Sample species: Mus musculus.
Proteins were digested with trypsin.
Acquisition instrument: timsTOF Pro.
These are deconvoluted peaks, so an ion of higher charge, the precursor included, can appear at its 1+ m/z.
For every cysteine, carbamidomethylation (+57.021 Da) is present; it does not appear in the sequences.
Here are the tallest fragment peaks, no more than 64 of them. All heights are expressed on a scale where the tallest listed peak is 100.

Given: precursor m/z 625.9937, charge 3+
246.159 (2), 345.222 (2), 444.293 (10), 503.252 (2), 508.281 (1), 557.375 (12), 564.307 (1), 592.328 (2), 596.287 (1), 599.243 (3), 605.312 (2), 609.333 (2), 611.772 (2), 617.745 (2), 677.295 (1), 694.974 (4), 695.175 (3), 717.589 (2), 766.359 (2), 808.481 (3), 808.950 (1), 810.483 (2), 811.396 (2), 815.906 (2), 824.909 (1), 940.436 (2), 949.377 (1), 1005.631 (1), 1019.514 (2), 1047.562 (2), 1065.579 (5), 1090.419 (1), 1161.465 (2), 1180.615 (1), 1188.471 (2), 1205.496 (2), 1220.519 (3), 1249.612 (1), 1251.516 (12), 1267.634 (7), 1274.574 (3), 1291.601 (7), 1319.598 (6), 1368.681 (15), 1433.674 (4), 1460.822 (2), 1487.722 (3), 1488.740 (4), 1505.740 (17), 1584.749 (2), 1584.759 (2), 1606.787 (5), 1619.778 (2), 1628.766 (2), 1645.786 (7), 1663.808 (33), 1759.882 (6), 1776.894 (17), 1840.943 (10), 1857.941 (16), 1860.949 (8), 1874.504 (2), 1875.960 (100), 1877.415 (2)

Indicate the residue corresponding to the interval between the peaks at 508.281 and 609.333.
For a gap of 101.052, the match is threonine (T), with residue mass 101.048.

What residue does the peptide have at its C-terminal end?
Arginine [R].

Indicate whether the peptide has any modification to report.
No, none to report.

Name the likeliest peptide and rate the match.
VLGTHTSDEQNHLVVAR
Certainty: near certain, 99%

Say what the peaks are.
  246.159 y2
  345.222 y3
  444.293 y4
  508.281 b5
  557.375 y5
  609.333 b6
  808.481 y7
  811.396 b8
  815.906 b15 2+
  940.436 b9
  1047.562 y9-H2O
  1065.579 y9
  1180.615 y10
  1249.612 y11-H2O
  1267.634 y11
  1291.601 a12
  1319.598 b12
  1368.681 y12
  1487.722 y13-H2O
  1505.740 y13
  1606.787 y14
  1645.786 y15-H2O
  1663.808 y15
  1759.882 y16-NH3
  1776.894 y16
  1875.960 parent

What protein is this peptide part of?
Histone-binding protein RBBP7 (Rbbp7, Q60973), residues 66 to 82.

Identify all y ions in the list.
y2, y3, y4, y5, y7, y9, y10, y11, y12, y13, y14, y15 and y16.

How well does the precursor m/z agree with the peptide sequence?
theoretical_mz=625.9939; error=-0.3 ppm.